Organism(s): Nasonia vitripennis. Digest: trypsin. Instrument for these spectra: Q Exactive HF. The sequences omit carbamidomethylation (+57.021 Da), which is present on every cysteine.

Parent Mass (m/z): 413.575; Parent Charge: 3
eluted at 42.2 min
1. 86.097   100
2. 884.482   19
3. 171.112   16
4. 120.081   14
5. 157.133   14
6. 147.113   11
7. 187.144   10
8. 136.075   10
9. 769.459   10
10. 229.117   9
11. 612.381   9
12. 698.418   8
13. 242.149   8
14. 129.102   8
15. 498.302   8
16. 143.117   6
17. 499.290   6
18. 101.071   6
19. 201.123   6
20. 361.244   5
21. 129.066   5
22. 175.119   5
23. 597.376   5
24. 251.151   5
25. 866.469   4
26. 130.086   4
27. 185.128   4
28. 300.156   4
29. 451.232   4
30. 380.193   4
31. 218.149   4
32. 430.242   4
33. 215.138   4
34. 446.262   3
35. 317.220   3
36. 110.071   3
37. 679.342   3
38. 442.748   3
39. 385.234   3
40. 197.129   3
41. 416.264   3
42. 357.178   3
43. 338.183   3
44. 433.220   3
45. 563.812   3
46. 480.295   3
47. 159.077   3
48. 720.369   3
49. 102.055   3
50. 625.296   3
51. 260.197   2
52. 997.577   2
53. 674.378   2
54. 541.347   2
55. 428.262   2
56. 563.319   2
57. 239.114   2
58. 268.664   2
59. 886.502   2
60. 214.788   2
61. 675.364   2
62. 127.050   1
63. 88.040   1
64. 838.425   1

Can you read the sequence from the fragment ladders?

The precursor appears at m/z 413.575 with charge 3+; its neutral mass is 1237.703 Da.

y series read C-terminus first; origin at water plus a proton (19.018):
y1 147.113: +128.095 = K
y2 260.197: +113.084 = L/I
y3 361.244: +101.047 = T
y4 498.302: +137.058 = H
y5 597.376: +99.074 = V
y6 698.418: +101.042 = T
y7 769.459: +71.041 = A
y8 884.482: +115.023 = D
y9 997.577: +113.095 = L/I
Last y ion to MH+: 241.13 = a gap that may be L/I + Q (this step gives no order)

b ions read from the N-terminal end; the starting point is a proton (1.007):
b2 171.112: +170.105 = a gap that may be A + V, or G + L/I (this step gives no order)
b3 242.149: +71.037 = A

From these steps alone: <170.105>ALDATVHTLK. L is written for L/I.

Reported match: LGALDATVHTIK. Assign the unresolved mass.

- LG: calculated 170.106, observed 170.105
Calculated mass 1237.703 Da; observed 1237.703 Da.

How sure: near certain
Explained peaks: [(86.10, "imm. L/I"), (88.04, "imm. D"), (101.07, "int. GA-CO"), (110.07, "imm. H"), (129.07, "int. GA"), (129.10, "y1-H2O"), (130.09, "y1-NH3"), (143.12, "a2"), (147.11, "y1"), (157.13, "int. AL-CO"), (171.11, "b2"), (185.13, "int. AL"), (187.14, "int. TI-CO"), (197.13, "int. TI-H2O"), (201.12, "int. TV"), (215.14, "int. TI"), (229.12, "int. LD"), (239.11, "int. HT"), (242.15, "b3"), (260.20, "y2"), (300.16, "int. ALD"), (338.18, "int. TVH"), (357.18, "int. GALD"), (361.24, "y3"), (385.23, "y7^2+"), (442.75, "y8^2+"), (480.30, "y4-H2O"), (498.30, "y4"), (499.29, "y9^2+"), (563.32, "y11^2+"), (597.38, "y5"), (698.42, "y6"), (769.46, "y7"), (866.47, "y8-H2O"), (884.48, "y8"), (997.58, "y9")]